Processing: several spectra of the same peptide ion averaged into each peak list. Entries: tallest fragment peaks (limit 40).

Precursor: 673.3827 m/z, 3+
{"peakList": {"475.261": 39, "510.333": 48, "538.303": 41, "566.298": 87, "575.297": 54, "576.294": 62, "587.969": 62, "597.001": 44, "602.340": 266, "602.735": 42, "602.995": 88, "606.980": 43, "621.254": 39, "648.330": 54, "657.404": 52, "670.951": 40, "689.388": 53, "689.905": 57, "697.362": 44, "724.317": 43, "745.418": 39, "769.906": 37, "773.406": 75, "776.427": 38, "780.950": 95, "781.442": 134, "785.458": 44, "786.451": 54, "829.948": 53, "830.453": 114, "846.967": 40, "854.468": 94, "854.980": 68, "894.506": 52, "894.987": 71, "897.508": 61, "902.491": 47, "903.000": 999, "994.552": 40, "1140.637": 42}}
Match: NVPFALHVQVQQFLHLK
Estimated probability: 0.99
Alternative assignments: none close
Mods: none | Calculated mass: 2017.1262 Da | Matched intensity: 58% | Order not fixed by the main ion series: N1-V2, L6-V8, Q9-Q11, L14-K17
Peaks accounted for:
ion	m/z
y4	510.333
y5	657.404
y6	785.458
y9	1140.637
y12++	745.418
y13++	780.950
y14++	854.468
y15++	903.000
y15+++	602.340
y15-NH3++	894.506
int PFALH	566.298
y13++ 13C	781.442
y14++ 13C	854.980

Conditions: organism=Zea mays. Fragmented by CID.